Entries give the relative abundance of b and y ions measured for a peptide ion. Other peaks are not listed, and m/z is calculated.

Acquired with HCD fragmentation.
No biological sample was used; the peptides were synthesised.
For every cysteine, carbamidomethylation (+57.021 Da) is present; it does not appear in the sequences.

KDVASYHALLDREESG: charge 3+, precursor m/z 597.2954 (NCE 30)
(163.071) 9 y2
(244.129) 12 b2
(343.198) 6 b3
(401.198) 87 b7(2+)
(403.188) 4 y7(2+)
(436.717) 51 b8(2+)
(493.259) 12 b9(2+)
(501.267) 6 b5
(549.801) 7 b10(2+)
(563.778) 35 y10(2+)
(577.258) 27 y5
(645.310) 19 y11(2+)
(664.330) 44 b6
(688.826) 16 y12(2+)
(692.285) 48 y6
(724.344) 39 y13(2+)
(773.878) 40 y14(2+)
(801.389) 7 b7
(805.369) 85 y7
(814.407) 12 b14(2+)
(831.392) 100 y15(2+)
(918.453) 91 y8
(989.490) 87 y9
(1126.549) 17 y10

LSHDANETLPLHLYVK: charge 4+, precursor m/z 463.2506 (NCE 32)
(147.113) 16 y1
(201.123) 1 b2
(227.108) 3 b4(2+)
(246.181) 7 y2
(290.513) 5 y7(3+)
(319.648) 4 b6(2+)
(330.197) 12 y5(2+)
(338.182) 4 b3
(384.170) 3 b7(2+)
(386.739) 6 y6(2+)
(409.245) 10 y3
(434.693) 1 b8(2+)
(435.266) 100 y7(2+)
(453.209) 8 b4
(491.808) 14 y8(2+)
(522.329) 10 y4
(524.246) 11 b5
(542.332) 1 y9(2+)
(638.289) 8 b6
(659.388) 19 y5
(767.332) 4 b7
(772.472) 8 y6
(868.380) 2 b8
(869.524) 22 y7

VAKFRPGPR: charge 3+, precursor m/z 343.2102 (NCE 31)
(171.113) 2 b2
(175.119) 7 y1
(291.677) 2 y5(2+)
(329.193) 1 y3
(365.211) 20 y6(2+)
(426.246) 15 y4
(427.256) 3 b8(2+)
(429.259) 43 y7(2+)
(464.777) 100 y8(2+)

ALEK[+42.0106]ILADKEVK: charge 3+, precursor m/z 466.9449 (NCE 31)
(147.113) 25 y1
(185.128) 40 b2
(246.181) 38 y2
(252.163) 1 y4(2+)
(309.676) 1 y5(2+)
(314.171) 1 b3
(345.195) 10 y6(2+)
(375.224) 10 y3
(401.737) 15 y7(2+)
(458.279) 13 y8(2+)
(484.277) 14 b4
(503.319) 30 y4
(543.332) 34 y9(2+)
(597.361) 7 b5
(607.853) 62 y10(2+)
(618.346) 26 y5
(664.395) 20 y11(2+)
(689.383) 72 y6
(710.445) 1 b6
(802.467) 100 y7
(915.551) 67 y8
(1085.656) 5 y9

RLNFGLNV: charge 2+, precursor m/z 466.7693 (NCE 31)
(118.086) 22 y1
(232.129) 20 y2
(266.156) 2 b4(2+)
(270.192) 2 b2
(294.666) 8 b5(2+)
(384.235) 31 b3
(531.304) 15 b4
(588.325) 100 b5
(701.409) 52 b6
(815.452) 32 b7

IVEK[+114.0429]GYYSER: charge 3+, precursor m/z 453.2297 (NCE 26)
(175.119) 9 y1
(213.160) 37 b2
(277.632) 13 y4(2+)
(292.674) 3 b4(2+)
(304.162) 9 y2
(342.202) 6 b3
(359.164) 4 y5(2+)
(391.194) 77 y3
(508.743) 31 y7(2+)
(554.257) 100 y4
(573.265) 48 y8(2+)
(584.340) 3 b4
(622.799) 60 y9(2+)
(641.362) 5 b5
(717.320) 13 y5
(774.342) 79 y6
(804.425) 12 b6
(1016.480) 10 y7

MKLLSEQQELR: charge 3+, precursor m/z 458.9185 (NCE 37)
(175.119) 73 y1
(260.143) 21 b2
(288.203) 100 y2
(351.696) 1 b6(2+)
(373.227) 26 b3
(417.246) 60 y3
(486.311) 10 b4
(545.304) 61 y4
(573.343) 4 b5
(673.363) 19 y5
(702.385) 3 b6
(802.405) 3 y6
(889.437) 10 y7
(1002.521) 4 y8
(1115.605) 2 y9

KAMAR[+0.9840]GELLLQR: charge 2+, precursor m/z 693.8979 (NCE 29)
(175.119) 6 y1
(200.139) 4 b2
(303.178) 6 y2
(331.180) 9 b3
(402.217) 12 b4
(416.262) 6 y3
(529.346) 7 y4
(594.332) 2 y10(2+)
(642.430) 10 y5
(771.472) 6 y6
(828.494) 100 y7
(971.534) 3 b9
(985.579) 7 y8
(1056.616) 11 y9
(1084.618) 2 b10
(1187.656) 11 y10
(1258.694) 9 y11

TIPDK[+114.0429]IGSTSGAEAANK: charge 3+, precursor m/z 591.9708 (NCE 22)
(215.139) 14 b2
(374.185) 2 y8(2+)
(403.230) 1 y4
(532.273) 2 y5
(586.301) 1 b11(2+)
(603.310) 2 y6
(660.331) 5 y7
(674.347) 1 y13(2+)
(747.363) 4 y8
(780.387) 100 y15(2+)
(992.464) 2 y11